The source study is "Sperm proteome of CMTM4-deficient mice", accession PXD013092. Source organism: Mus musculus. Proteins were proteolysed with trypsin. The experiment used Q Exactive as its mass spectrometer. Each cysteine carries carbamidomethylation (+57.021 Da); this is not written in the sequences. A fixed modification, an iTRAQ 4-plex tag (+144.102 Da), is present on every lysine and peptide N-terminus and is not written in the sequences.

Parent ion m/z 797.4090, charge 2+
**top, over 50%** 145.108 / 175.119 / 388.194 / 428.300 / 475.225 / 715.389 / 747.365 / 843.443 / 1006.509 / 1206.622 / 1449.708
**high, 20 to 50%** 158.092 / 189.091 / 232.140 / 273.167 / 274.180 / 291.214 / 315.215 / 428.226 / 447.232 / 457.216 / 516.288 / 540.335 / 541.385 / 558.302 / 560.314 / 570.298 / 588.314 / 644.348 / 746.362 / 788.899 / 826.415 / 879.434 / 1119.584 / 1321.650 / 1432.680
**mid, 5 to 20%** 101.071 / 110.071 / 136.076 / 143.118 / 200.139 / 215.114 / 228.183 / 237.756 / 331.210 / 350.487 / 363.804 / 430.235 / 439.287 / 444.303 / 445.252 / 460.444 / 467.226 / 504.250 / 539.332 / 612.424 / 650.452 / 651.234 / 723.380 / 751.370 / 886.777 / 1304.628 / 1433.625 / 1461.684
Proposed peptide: QDSLYQAGAANVGR [0.99]
Mods: only the fixed ones; Molecular formula: C64[13C]3H108N21[15N]O23; Theoretical neutral mass: 1592.8029 Da; Precursor mass error: +0.4 ppm; Explained intensity: 63%; Backbone bonds with an ion: 12 of 13; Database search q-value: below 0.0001; From protein: Protein LRATD1 (Lratd1, Q9D650); Residues: 163-176; Order not shown by the fragments: G8-A9
Marked peaks:
- Imm-Q, 101.07
- Imm-Y, 136.08
- cleaved tag, 145.11
- y1-NH3, 158.09
- y1, 175.12
- y2-NH3, 215.11
- y2, 232.14
- b1, 273.17
- y3, 331.21
- b2, 388.19
- y4-NH3, 428.23
- y4, 445.25
- a3, 447.23
- b3-H2O, 457.22
- b3, 475.23
- y5, 516.29
- a4, 560.31
- b4-H2O, 570.30
- b4, 588.31
- y7, 644.35
- y8, 715.39
- a5, 723.38
- b5, 751.37
- prec-NH3(2+), 788.90
- y9-NH3, 826.42
- y9, 843.44
- b6, 879.43
- y10, 1006.51
- y11, 1119.58
- y12, 1206.62
- y13-NH3, 1304.63
- y13, 1321.65